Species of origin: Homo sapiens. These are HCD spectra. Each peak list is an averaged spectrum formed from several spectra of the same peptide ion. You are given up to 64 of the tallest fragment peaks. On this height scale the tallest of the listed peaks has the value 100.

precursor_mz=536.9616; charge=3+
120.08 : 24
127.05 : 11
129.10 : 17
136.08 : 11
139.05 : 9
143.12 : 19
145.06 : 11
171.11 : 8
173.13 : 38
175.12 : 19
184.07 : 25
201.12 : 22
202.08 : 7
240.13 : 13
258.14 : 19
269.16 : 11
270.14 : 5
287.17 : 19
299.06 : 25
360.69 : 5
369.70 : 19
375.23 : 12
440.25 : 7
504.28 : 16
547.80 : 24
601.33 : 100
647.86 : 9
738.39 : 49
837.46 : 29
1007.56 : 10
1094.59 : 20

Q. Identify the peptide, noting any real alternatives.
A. GSGLSLSGLVHPELSR [confident]

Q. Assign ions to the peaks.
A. b2-H2O = 127.05, GL-CO internal = 143.12, b2 = 145.06, GL internal = 171.11, LS-CO internal = 173.13, y1 = 175.12, b3-H2O = 184.07, LS internal = 201.12, b3 = 202.08, SGL-H2O internal = 240.13, SGL internal = 258.14, y6-H2O^2+ = 360.69, y6^2+ = 369.70, y3 = 375.23, y4 = 504.28, y10^2+ = 547.80, y5 = 601.33, y12^2+ = 647.86, y6 = 738.39, y7 = 837.46, y9 = 1007.56, y10 = 1094.59

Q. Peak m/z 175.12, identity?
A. The ion y1 accounts for m/z 175.12: the last residue (R), charge 1+.